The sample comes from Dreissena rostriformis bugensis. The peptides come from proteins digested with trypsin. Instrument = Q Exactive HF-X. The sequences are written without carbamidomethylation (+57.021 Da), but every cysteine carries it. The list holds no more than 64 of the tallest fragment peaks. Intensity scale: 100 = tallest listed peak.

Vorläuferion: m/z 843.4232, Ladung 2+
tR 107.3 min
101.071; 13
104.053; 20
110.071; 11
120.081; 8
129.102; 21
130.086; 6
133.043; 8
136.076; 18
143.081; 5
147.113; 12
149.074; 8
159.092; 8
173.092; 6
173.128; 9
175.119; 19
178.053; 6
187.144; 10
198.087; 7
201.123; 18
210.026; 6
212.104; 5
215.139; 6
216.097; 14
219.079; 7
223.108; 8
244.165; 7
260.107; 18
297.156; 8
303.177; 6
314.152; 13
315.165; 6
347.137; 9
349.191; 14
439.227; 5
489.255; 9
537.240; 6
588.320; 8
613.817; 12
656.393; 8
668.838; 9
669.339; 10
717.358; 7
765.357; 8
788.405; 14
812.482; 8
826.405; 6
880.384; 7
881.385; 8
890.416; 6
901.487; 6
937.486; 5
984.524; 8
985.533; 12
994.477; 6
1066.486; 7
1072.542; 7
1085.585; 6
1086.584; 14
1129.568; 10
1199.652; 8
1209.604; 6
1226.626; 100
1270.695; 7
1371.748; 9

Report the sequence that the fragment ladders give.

The precursor ion at m/z 843.4232 carries charge 2+, so its neutral mass is 1684.832 Da.

For the y series, read from the C-terminus and start from water plus a proton (19.018):
y1 175.119: +156.101 = R
y2 303.177: +128.058 = Q
y3 489.255: +186.078 = W
y4 588.320: +99.065 = V
y5 717.358: +129.038 = E
y6 788.405: +71.047 = A
y7 901.487: +113.082 = L/I
y9 1072.542: +171.055 = a gap that fits G + N (order open)
y10 1129.568: +57.026 = G
y11 1226.626: +97.058 = P
From the last y ion to the whole peptide (MH+): 459.21 = an unread stretch

Together the steps give [459.21 Da]PG[171.055 Da]LAEVWQR, with each open stretch written as its mass. Mass does not tell L from I, so L stands for either.

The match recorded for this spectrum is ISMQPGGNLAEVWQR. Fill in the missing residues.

459.21 Da is ISMQ, whose residues add up to 459.215.
171.055 Da is GN, whose residues add up to 171.064.
Peptide mass: 1684.836 Da (calculated).

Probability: 99%
Annotated peaks: [(101.071, "Imm-Q"), (104.053, "Imm-M"), (159.092, "Imm-W"), (173.128, "a(2)"), (175.119, "y(1)"), (201.123, "b(2)"), (212.104, "int PGG"), (219.079, "int SM"), (260.107, "int MQ"), (303.177, "y(2)"), (314.152, "b(3)-H2O"), (347.137, "int SMQ"), (439.227, "int PGGNL"), (489.255, "y(3)"), (588.320, "y(4)"), (613.817, "y(11)²⁺"), (668.838, "y(12)-H2O²⁺"), (669.339, "y(12)-NH3²⁺"), (717.358, "y(5)"), (788.405, "y(6)"), (901.487, "y(7)"), (1072.542, "y(9)"), (1129.568, "y(10)"), (1209.604, "y(11)-NH3"), (1226.626, "y(11)")]